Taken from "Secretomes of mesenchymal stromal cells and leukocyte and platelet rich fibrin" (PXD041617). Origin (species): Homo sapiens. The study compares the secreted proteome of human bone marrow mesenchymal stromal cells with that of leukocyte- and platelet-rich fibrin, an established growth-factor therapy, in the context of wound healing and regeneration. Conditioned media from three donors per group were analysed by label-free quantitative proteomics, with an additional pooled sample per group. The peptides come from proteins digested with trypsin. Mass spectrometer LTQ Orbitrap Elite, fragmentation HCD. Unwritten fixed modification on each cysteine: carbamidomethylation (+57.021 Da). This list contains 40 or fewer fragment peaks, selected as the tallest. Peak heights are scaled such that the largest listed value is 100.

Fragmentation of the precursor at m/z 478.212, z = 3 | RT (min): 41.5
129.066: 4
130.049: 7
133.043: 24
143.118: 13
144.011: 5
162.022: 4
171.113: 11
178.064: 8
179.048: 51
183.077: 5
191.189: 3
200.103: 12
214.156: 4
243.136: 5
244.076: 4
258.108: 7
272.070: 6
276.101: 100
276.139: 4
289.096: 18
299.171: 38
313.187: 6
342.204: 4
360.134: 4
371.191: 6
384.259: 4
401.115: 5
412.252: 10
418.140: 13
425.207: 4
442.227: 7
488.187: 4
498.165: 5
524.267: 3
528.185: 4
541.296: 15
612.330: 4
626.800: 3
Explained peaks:
ion	m/z
y2	276.101
y1	179.048
b3	299.171
immonium C(cam)	133.043
int QC	289.096
b5	541.296
a2	143.118
int CQE	418.140
int AQ	200.103
b2	171.113
b4	412.252
int AQLE	442.227
int QE	258.108
int AQL	313.187
int QLE	371.191
int LE	243.136
a4	384.259
int AQC	360.134
b6	612.330
b5-NH3	524.267
Peptide call: VAQLEAQCQEPC (prob. 99%)
Calculated mass: 1431.6123 Da | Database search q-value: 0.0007 | Protein match: Fibrinogen gamma chain (FGG, P02679) | Location: 154-165 | Species: Homo sapiens | Peptide ends: one end was not made by the enzyme